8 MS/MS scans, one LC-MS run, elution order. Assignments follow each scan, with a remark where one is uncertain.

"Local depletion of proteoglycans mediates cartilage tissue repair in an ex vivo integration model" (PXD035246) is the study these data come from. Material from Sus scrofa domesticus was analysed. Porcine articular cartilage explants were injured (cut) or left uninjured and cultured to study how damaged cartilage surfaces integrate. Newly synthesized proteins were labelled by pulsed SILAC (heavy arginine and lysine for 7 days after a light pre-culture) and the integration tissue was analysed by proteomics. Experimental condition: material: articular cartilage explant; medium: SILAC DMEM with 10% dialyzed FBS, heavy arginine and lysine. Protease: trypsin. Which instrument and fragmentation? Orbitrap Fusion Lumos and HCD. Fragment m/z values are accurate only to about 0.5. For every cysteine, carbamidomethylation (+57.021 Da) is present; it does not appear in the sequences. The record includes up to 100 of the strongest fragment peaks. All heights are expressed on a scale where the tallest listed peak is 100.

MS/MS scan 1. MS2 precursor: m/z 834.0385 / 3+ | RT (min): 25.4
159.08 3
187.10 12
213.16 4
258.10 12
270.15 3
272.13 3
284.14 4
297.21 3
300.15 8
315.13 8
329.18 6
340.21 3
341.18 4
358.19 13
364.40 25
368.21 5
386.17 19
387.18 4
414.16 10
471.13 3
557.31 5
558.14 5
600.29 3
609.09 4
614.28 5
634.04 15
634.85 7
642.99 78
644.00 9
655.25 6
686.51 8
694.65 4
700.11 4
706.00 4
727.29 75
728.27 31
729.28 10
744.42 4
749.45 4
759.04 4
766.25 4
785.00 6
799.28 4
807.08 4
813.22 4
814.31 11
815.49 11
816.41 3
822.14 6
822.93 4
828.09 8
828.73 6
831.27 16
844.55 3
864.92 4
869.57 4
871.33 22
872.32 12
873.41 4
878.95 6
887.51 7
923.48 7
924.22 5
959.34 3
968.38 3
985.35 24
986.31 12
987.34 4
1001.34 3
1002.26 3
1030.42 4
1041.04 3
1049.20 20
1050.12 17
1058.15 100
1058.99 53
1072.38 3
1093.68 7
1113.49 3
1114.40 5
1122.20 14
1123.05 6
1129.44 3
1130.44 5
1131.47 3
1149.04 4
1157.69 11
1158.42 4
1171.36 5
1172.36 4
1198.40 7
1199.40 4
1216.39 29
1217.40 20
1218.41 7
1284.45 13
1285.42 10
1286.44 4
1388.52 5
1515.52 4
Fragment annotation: no ion series assigned
Suggested sequence: no confident match

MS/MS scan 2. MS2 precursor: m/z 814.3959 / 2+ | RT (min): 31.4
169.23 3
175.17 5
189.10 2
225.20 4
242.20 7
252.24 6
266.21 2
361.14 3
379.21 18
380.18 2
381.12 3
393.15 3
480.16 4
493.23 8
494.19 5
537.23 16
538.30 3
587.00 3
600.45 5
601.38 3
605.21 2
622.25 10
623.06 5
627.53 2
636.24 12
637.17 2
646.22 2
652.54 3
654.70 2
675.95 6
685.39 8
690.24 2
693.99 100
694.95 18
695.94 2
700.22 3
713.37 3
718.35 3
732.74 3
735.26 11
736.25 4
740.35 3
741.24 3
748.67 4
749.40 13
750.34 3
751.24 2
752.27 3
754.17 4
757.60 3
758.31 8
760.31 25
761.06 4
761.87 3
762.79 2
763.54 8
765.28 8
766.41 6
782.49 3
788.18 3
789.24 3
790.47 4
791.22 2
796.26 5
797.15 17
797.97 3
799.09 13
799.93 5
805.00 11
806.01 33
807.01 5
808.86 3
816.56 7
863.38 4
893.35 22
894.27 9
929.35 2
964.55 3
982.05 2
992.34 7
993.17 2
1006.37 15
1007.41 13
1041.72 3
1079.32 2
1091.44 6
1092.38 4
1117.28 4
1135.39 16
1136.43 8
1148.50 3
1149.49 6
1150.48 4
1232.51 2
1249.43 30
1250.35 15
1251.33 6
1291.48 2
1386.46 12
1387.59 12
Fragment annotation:
  175.17 y_1
  393.15 y_3
  480.16 y_4
  537.23 y_5
  636.24 y_6
  765.28 y_7
  893.35 y_8
  1006.37 y_9
  1135.39 y_10
  1249.43 y_11
  1386.46 y_12
  693.99 y_12++
  758.31 y_13++
  242.20 b_2
  379.21 b_3
  493.23 b_4
  622.25 b_5
  735.26 b_6
  863.38 b_7
  992.34 b_8
  1091.44 b_9
  1148.50 b_10
  1232.51 y_11-NH3
  225.20 b_2-NH3
  361.14 b_3-H2O
  605.21 b_5-NH3
  718.35 b_6-NH3
  380.18 b_3 iso1
  538.30 y_5 iso1
  623.06 b_5 iso1
  637.17 y_6 iso1
  736.25 b_6 iso1
  894.27 y_8 iso1
  993.17 b_8 iso1
  1092.38 b_9 iso1
  1136.43 y_10 iso1
  1250.35 y_11 iso1
  1387.59 y_12 iso1
Suggested sequence: LQHNEIQEVGSSMR [99%]
Modifications: none
Calculated mass: 1626.7784 Da
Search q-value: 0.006

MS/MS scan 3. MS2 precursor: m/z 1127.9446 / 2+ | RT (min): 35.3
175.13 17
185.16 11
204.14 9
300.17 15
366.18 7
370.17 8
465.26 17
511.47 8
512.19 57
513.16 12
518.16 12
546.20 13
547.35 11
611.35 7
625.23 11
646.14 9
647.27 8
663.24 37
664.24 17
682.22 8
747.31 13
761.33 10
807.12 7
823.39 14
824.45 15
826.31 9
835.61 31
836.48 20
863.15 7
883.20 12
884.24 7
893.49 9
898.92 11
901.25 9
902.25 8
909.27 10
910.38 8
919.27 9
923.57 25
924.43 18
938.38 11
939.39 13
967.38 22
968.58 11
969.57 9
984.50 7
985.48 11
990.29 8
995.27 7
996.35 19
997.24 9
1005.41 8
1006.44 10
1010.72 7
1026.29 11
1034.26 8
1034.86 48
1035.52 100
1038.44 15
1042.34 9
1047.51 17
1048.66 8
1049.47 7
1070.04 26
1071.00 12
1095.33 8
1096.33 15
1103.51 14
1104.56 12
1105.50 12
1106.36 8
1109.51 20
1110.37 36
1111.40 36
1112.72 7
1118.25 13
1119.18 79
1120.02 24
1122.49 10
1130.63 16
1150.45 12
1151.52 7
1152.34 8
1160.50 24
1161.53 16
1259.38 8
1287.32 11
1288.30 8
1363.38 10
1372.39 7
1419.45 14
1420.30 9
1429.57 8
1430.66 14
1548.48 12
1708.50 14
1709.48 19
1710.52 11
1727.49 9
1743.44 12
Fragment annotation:
  175.13 y_1
  646.14 y_5
  747.31 y_6
  967.38 y_8
  1096.33 y_9
  1419.45 y_11
  1548.48 y_12
  1708.50 y_13
  923.57 y_14++
  546.20 b_5
  835.61 b_7
  995.27 b_8
  1287.32 b_10
  518.16 a_5
  807.12 a_7
  1118.25 p-H2O++
  836.48 b_7 iso1
  1288.30 b_10 iso1
  1420.30 y_11 iso1
Suggested sequence: TGSYHCECYEGYTLNEDR selected as M+1 [99%]
Modifications: only the fixed ones
Calculated mass: 2252.8739 Da
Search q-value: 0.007

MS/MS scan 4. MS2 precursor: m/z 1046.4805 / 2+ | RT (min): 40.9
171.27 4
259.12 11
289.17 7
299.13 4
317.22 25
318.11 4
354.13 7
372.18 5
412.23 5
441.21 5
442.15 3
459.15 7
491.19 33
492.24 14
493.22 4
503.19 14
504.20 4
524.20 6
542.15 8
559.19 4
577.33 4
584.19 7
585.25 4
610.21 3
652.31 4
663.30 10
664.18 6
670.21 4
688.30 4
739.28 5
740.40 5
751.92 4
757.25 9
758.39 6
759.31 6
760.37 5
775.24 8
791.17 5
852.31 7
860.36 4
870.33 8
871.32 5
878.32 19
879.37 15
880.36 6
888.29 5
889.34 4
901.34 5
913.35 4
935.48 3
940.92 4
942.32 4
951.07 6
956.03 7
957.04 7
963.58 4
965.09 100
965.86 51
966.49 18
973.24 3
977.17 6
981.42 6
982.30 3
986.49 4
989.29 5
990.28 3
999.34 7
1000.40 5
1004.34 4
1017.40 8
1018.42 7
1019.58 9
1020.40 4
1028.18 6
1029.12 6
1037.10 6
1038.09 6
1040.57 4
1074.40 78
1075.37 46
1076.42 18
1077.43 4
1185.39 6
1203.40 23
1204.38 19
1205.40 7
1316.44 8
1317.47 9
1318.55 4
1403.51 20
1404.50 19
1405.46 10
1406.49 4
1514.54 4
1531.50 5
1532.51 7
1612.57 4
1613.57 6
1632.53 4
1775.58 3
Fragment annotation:
  491.19 y_4
  663.30 y_6
  791.17 y_7
  878.32 y_8
  1074.40 y_10
  1203.40 y_11
  1316.44 y_12
  1403.51 y_13
  1531.50 y_14
  981.42 y_18++
  259.12 b_2
  372.18 b_3
  459.15 b_4
  688.30 b_6
  775.24 b_7
  888.29 b_8
  1017.40 b_9
  1514.54 y_14-NH3
  354.13 b_3-H2O
  441.21 b_4-H2O
  542.15 b_5-H2O
  670.21 b_6-H2O
  757.25 b_7-H2O
  870.33 b_8-H2O
  999.34 b_9-H2O
  492.24 y_4 iso1
  664.18 y_6 iso1
  1075.37 y_10 iso1
  1204.38 y_11 iso1
  1404.50 y_13 iso1
Suggested sequence: EELSTQSLEPVSQGDPSCK selected as M+1 [99%]
Modifications: only the fixed ones
Calculated mass: 2089.9474 Da
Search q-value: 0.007

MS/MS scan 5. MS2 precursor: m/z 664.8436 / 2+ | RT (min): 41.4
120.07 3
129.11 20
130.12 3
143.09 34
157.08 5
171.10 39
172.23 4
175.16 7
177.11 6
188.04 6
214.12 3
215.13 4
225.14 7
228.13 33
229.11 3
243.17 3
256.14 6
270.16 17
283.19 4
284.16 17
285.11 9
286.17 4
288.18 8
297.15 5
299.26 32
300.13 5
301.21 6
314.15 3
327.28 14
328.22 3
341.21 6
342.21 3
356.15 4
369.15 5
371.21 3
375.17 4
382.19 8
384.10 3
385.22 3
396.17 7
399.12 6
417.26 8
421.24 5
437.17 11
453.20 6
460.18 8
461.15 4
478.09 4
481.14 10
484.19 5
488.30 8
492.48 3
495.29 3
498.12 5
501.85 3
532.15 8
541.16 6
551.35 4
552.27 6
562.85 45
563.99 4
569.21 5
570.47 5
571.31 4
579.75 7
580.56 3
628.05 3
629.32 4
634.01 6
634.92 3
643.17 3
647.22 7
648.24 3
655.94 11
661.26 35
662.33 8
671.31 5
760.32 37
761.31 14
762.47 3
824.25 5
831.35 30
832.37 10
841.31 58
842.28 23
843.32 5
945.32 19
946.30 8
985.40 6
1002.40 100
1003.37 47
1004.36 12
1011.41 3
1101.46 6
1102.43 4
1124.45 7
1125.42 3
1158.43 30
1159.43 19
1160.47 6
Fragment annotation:
  175.16 y_1
  288.18 y_2
  417.26 y_3
  532.15 y_4
  661.26 y_5
  760.32 y_6
  831.35 y_7
  945.32 y_8
  1002.40 y_9
  1101.46 y_10
  1158.43 y_11
  171.10 b_2
  228.13 b_3
  327.28 b_4
  384.10 b_5
  498.12 b_6
  569.21 b_7
  157.08 y_1-H2O
  270.16 y_2-H2O
  399.12 y_3-H2O
  985.40 y_9-NH3
  481.14 b_6-NH3
  552.27 b_7-NH3
  143.09 a_2
  356.15 a_5
  655.94 p-H2O++
  662.33 y_5 iso1
  761.31 y_6 iso1
  832.37 y_7 iso1
  946.30 y_8 iso1
  1003.37 y_9 iso1
  1102.43 y_10 iso1
  1159.43 y_11 iso1
Suggested sequence: AVGVGNAVEDELR [99%]
Modifications: none
Calculated mass: 1327.6732 Da

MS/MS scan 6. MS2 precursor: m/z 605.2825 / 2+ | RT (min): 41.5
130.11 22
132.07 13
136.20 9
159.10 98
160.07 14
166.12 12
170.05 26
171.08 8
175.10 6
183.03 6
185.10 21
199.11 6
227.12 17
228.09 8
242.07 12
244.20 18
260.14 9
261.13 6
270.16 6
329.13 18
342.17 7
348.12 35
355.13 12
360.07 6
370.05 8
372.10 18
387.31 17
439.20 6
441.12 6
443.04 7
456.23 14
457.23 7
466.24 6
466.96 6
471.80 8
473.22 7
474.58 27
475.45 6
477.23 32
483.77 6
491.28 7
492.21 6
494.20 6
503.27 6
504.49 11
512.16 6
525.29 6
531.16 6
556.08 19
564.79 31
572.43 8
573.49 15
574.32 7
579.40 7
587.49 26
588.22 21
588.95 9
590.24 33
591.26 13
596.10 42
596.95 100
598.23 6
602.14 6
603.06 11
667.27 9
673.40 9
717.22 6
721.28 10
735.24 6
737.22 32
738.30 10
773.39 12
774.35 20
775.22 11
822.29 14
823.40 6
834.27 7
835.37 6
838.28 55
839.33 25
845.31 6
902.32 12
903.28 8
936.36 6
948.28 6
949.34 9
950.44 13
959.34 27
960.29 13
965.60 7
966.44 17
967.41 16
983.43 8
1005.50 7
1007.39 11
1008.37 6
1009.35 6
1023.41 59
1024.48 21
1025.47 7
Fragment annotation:
  185.10 y_1
  348.12 y_2
  477.23 y_3
  590.24 y_4
  737.22 y_5
  838.28 y_6
  966.44 y_7
  483.77 y_7++
  1023.41 y_8
  512.16 y_8++
  372.10 b_3
  473.22 b_4
  949.34 y_7-NH3
  1005.50 y_8-H2O
  355.13 b_3-NH3
  602.14 b_5-H2O
  603.06 b_5-NH3
  845.31 b_7-NH3
  1007.39 b_8-H2O
  596.10 p-H2O++
  591.26 y_4 iso1
  738.30 y_5 iso1
  839.33 y_6 iso1
  1024.48 y_8 iso1
Suggested sequence: WGQTM[Oxidation]IEYR[Label:13C(6)15N(4)] [99%]
Modifications: oxidation on M5 and a heavy SILAC label on R9
Calculated mass: 1208.5524 Da
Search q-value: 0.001

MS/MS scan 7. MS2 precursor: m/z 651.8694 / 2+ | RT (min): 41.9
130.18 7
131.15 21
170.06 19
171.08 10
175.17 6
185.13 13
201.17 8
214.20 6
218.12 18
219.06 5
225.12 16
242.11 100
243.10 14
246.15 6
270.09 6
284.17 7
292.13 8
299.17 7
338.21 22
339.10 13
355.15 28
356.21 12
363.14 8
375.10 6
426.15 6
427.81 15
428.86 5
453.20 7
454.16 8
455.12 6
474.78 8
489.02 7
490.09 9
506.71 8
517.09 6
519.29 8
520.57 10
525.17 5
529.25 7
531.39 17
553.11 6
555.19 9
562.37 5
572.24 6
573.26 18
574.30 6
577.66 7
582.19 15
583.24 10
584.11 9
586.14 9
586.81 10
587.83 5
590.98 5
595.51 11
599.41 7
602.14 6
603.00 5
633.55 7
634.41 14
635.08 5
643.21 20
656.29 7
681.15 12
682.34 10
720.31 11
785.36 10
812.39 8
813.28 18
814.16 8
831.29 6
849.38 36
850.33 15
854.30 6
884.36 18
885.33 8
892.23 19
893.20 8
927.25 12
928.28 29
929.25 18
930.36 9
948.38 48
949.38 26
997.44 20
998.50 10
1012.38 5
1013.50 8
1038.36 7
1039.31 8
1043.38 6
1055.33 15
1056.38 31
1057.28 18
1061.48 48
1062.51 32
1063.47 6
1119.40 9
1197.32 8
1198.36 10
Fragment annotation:
  292.13 y_2
  363.14 y_3
  573.26 y_5
  720.31 y_6
  849.38 y_7
  948.38 y_8
  474.78 y_8++
  1061.48 y_9
  531.39 y_9++
  595.51 y_10++
  242.11 b_2
  355.15 b_3
  454.16 b_4
  831.29 y_7-H2O
  225.12 b_2-NH3
  338.21 b_3-NH3
  214.20 a_2
  426.15 a_4
  574.30 y_5 iso1
  850.33 y_7 iso1
  949.38 y_8 iso1
  1062.51 y_9 iso1
Suggested sequence: LQIVEM[Oxidation]PLAHK[Label:13C(6)15N(2)] [95%]
Modifications: oxidation on M6 and a heavy SILAC label on K11
Calculated mass: 1301.7257 Da
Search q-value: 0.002

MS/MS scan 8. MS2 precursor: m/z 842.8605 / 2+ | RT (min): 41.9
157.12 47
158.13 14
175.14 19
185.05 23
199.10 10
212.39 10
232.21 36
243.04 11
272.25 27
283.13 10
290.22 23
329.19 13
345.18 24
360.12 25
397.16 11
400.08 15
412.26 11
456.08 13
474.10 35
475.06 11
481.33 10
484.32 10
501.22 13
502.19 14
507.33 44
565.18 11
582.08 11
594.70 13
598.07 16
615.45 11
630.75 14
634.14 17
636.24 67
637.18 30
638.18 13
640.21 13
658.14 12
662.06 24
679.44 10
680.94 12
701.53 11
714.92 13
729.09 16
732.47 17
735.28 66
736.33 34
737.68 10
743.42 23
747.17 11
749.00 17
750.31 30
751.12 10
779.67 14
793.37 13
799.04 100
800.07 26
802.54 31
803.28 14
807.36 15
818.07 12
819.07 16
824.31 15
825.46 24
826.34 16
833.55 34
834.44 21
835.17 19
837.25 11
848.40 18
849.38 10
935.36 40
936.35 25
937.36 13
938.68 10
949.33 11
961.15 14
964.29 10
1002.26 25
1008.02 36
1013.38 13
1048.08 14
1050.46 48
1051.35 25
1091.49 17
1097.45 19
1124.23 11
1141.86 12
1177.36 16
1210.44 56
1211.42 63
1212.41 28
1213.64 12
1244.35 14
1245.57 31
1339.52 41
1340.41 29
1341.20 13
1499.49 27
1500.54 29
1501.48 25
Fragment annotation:
  175.14 y_1
  232.21 y_2
  360.12 y_3
  507.33 y_4
  636.24 y_5
  735.28 y_6
  848.40 y_7
  935.36 y_8
  1050.46 y_9
  1210.44 y_10
  1339.52 y_11
  1499.49 y_12
  750.31 y_12++
  799.04 y_13++
  185.05 b_2
  345.18 b_3
  474.10 b_4
  634.14 b_5
  949.33 b_8
  1177.36 b_10
  456.08 b_4-H2O
  157.12 a_2
  833.55 p-H2O++
  475.06 b_4 iso1
  637.18 y_5 iso1
  736.33 y_6 iso1
  849.38 y_7 iso1
  936.35 y_8 iso1
  1051.35 y_9 iso1
  1340.41 y_11 iso1
  1500.54 y_12 iso1
Suggested sequence: SPCECDSLVEFQGR selected as M+1 [99%]
Modifications: only the fixed ones
Calculated mass: 1682.7029 Da
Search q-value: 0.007